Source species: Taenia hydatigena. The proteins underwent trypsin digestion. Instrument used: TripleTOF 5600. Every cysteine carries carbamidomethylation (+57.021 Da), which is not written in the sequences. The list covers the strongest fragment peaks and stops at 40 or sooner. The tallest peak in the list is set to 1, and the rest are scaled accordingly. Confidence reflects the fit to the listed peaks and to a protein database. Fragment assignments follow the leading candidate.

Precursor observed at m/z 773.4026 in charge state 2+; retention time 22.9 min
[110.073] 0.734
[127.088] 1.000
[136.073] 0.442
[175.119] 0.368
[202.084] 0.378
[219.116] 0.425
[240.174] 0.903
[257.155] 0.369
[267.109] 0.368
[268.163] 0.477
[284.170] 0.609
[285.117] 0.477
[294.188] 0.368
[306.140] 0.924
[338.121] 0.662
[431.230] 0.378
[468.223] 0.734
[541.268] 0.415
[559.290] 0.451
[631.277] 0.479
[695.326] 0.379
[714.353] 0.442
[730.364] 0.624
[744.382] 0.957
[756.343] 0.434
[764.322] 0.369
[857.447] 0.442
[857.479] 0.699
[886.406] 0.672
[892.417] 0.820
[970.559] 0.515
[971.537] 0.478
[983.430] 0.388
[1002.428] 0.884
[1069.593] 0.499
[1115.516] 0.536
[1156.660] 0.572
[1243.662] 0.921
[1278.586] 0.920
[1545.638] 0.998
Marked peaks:
mz,ion
284.170,y2 +HK
559.290,y4 +FQ
744.382,y6 +NA
857.447,y7 +L
970.559,y8 +L
1156.660,y10 +SV
1243.662,y11 +S
202.084,b2 +NS
285.117,b3-H2O
110.073,immonium H
Putative peptide: NSTSSVLLNAFQHK
Certainty: near certain
Molecular formula: C67H108N20O22
Precursor error: -2.6 ppm
Share of listed intensity explained: 26%
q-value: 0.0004
Protein: Annexin A3 (TcWFU_007997, A0ABR4QI60)
Residues: 224-237
Order taken from the database: N1-S2, S5-V6, N9-A10, F11-Q12, H13-K14